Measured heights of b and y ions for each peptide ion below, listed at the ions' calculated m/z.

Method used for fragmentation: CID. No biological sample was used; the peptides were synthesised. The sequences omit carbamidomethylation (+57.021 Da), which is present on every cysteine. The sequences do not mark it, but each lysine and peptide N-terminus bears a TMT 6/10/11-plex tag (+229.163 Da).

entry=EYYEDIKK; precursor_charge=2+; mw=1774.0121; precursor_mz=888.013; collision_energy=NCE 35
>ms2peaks
Mz 359.213 Int 1600 (b1)
Mz 376.276 Int 1600 (y1)
Mz 481.326 Int 700 (y4++)
Mz 522.276 Int 1500 (b2)
Mz 545.847 Int 200 (y5++)
Mz 627.379 Int 600 (y6++)
Mz 685.339 Int 1300 (b3)
Mz 700.379 Int 1400 (b7++)
Mz 708.911 Int 4599 (y7++)
Mz 733.534 Int 2199 (y2)
Mz 814.382 Int 2099 (b4)
Mz 846.618 Int 9799 (y3)
Mz 929.409 Int 9999 (b5)
Mz 961.645 Int 2199 (y4)
Mz 1042.493 Int 900 (b6)
Mz 1090.687 Int 1200 (y5)
Mz 1253.751 Int 1899 (y6)
Mz 1399.751 Int 1400 (b7)
Mz 1416.814 Int 1899 (y7)

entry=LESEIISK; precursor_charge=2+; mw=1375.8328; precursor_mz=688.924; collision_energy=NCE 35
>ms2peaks
Mz 343.254 Int 4099 (b1)
Mz 345.242 Int 100 (y4++)
Mz 376.276 Int 3300 (y1)
Mz 463.308 Int 9999 (y2)
Mz 472.297 Int 8197 (b2)
Mz 517.800 Int 100 (y7++)
Mz 559.329 Int 3601 (b3)
Mz 576.392 Int 7797 (y3)
Mz 801.456 Int 8100 (b5)
Mz 818.518 Int 2099 (y5)
Mz 905.551 Int 8100 (y6)
Mz 914.540 Int 5600 (b6)
Mz 1001.572 Int 1700 (b7)
Mz 1034.593 Int 6000 (y7)

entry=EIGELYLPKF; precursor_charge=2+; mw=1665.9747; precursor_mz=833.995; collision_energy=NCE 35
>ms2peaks
Mz 472.297 Int 1200 (b2)
Mz 523.344 Int 500 (y2)
Mz 529.318 Int 900 (b3)
Mz 620.397 Int 9999 (y3)
Mz 658.361 Int 3999 (b4)
Mz 733.481 Int 2600 (y4)
Mz 751.455 Int 1200 (b9++)
Mz 771.445 Int 3501 (b5)
Mz 896.544 Int 2500 (y5)
Mz 934.508 Int 6201 (b6)
Mz 1009.628 Int 1899 (y6)
Mz 1047.592 Int 5698 (b7)
Mz 1138.671 Int 400 (y7)
Mz 1144.645 Int 200 (b8)
Mz 1195.692 Int 1800 (y8)
Mz 1308.776 Int 1200 (y9)

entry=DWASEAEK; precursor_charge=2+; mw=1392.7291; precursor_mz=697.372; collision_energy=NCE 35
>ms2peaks
Mz 345.197 Int 8798 (b1)
Mz 376.276 Int 7997 (y1)
Mz 505.318 Int 2900 (y2)
Mz 531.276 Int 5000 (b2)
Mz 576.355 Int 9398 (y3)
Mz 602.314 Int 6699 (b3)
Mz 689.346 Int 1500 (b4)
Mz 705.398 Int 1700 (y4)
Mz 792.430 Int 9999 (y5)
Mz 818.388 Int 6498 (b5)
Mz 863.467 Int 7797 (y6)
Mz 889.425 Int 3100 (b6)
Mz 1018.468 Int 5200 (b7)
Mz 1049.547 Int 9301 (y7)

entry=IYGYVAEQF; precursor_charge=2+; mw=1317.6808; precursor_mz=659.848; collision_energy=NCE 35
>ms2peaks
Mz 294.145 Int 2192 (y2)
Mz 343.254 Int 685 (b1)
Mz 423.187 Int 822 (y3)
Mz 494.225 Int 4796 (y4)
Mz 506.318 Int 685 (b2)
Mz 563.339 Int 959 (b3)
Mz 593.293 Int 1233 (y5)
Mz 726.402 Int 2876 (b4)
Mz 813.378 Int 411 (y7)
Mz 825.471 Int 9999 (b5)
Mz 896.508 Int 7257 (b6)
Mz 976.441 Int 685 (y8)
Mz 1025.551 Int 6712 (b7)
Mz 1153.609 Int 548 (b8)

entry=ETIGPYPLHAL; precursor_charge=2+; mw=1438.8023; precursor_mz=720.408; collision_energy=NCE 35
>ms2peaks
Mz 340.198 Int 1100 (y3)
Mz 359.213 Int 200 (b1)
Mz 460.260 Int 300 (b2)
Mz 541.306 Int 100 (y10++)
Mz 550.335 Int 1999 (y5)
Mz 573.345 Int 800 (b3)
Mz 619.343 Int 9901 (b9++)
Mz 630.366 Int 700 (b4)
Mz 654.861 Int 9999 (b10++)
Mz 810.451 Int 200 (y7)
Mz 867.472 Int 500 (y8)
Mz 890.482 Int 5400 (b6)
Mz 980.556 Int 100 (y9)
Mz 987.535 Int 200 (b7)
Mz 1081.604 Int 200 (y10)
Mz 1100.619 Int 5400 (b8)

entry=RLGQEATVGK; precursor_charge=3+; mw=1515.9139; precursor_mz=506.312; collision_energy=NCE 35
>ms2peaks
Mz 188.642 Int 200 (y1++)
Mz 193.639 Int 300 (b1++)
Mz 250.181 Int 100 (b2++)
Mz 266.686 Int 400 (y3++)
Mz 278.692 Int 400 (b3++)
Mz 317.210 Int 100 (y4++)
Mz 342.721 Int 600 (b4++)
Mz 352.729 Int 100 (y5++)
Mz 376.276 Int 2700 (y1)
Mz 386.271 Int 400 (b1)
Mz 407.243 Int 5297 (b5++)
Mz 417.250 Int 300 (y6++)
Mz 433.297 Int 9999 (y2)
Mz 442.761 Int 2099 (b6++)
Mz 481.279 Int 700 (y7++)
Mz 493.285 Int 4899 (b7++)
Mz 499.355 Int 400 (b2)
Mz 532.366 Int 3501 (y3)
Mz 542.819 Int 2300 (b8++)
Mz 556.377 Int 300 (b3)
Mz 566.332 Int 100 (y9++)
Mz 571.330 Int 1200 (b9++)
Mz 633.413 Int 3000 (y4)
Mz 684.435 Int 200 (b4)
Mz 704.450 Int 2500 (y5)
Mz 813.478 Int 500 (b5)
Mz 833.493 Int 100 (y6)
Mz 884.515 Int 400 (b6)
Mz 985.563 Int 300 (b7)
Mz 1084.631 Int 200 (b8)

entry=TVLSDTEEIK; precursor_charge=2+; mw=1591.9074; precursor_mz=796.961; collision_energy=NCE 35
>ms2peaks
Mz 331.218 Int 2199 (b1)
Mz 376.276 Int 4899 (y1)
Mz 430.286 Int 3601 (b2)
Mz 489.360 Int 3798 (y2)
Mz 525.779 Int 100 (y7++)
Mz 543.370 Int 3601 (b3)
Mz 618.402 Int 2700 (y3)
Mz 630.402 Int 1600 (b4)
Mz 631.856 Int 500 (y9++)
Mz 745.429 Int 9999 (b5)
Mz 747.445 Int 1899 (y4)
Mz 846.477 Int 1700 (b6)
Mz 848.493 Int 8500 (y5)
Mz 963.520 Int 1899 (y6)
Mz 975.520 Int 2199 (b7)
Mz 1050.552 Int 4799 (y7)
Mz 1104.562 Int 3999 (b8)
Mz 1163.636 Int 3501 (y8)
Mz 1217.646 Int 2400 (b9)
Mz 1262.704 Int 2199 (y9)

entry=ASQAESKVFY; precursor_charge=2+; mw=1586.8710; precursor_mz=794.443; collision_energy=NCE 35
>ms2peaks
Mz 301.207 Int 800 (b1)
Mz 329.150 Int 100 (y2)
Mz 388.239 Int 600 (b2)
Mz 501.279 Int 200 (y6++)
Mz 516.298 Int 1300 (b3)
Mz 580.837 Int 7597 (b7++)
Mz 587.335 Int 900 (b4)
Mz 630.372 Int 5297 (b8++)
Mz 703.906 Int 9999 (b9++)
Mz 716.378 Int 2800 (b5)
Mz 803.410 Int 300 (b6)
Mz 872.508 Int 2099 (y5)
Mz 1001.551 Int 1000 (y6)
Mz 1072.588 Int 1200 (y7)
Mz 1160.668 Int 100 (b7)
Mz 1200.646 Int 400 (y8)
Mz 1287.678 Int 1500 (y9)

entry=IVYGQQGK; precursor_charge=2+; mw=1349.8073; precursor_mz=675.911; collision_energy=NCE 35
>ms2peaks
Mz 343.254 Int 8500 (b1)
Mz 345.211 Int 500 (y4++)
Mz 376.276 Int 4499 (y1)
Mz 433.297 Int 3999 (y2)
Mz 442.323 Int 7001 (b2)
Mz 455.253 Int 500 (y6++)
Mz 504.787 Int 1999 (y7++)
Mz 561.356 Int 3000 (y3)
Mz 605.386 Int 5497 (b3)
Mz 662.407 Int 3000 (b4)
Mz 689.414 Int 1000 (y4)
Mz 746.436 Int 7499 (y5)
Mz 790.466 Int 1999 (b5)
Mz 909.499 Int 9501 (y6)
Mz 918.525 Int 2500 (b6)
Mz 975.546 Int 1999 (b7)
Mz 1008.568 Int 9999 (y7)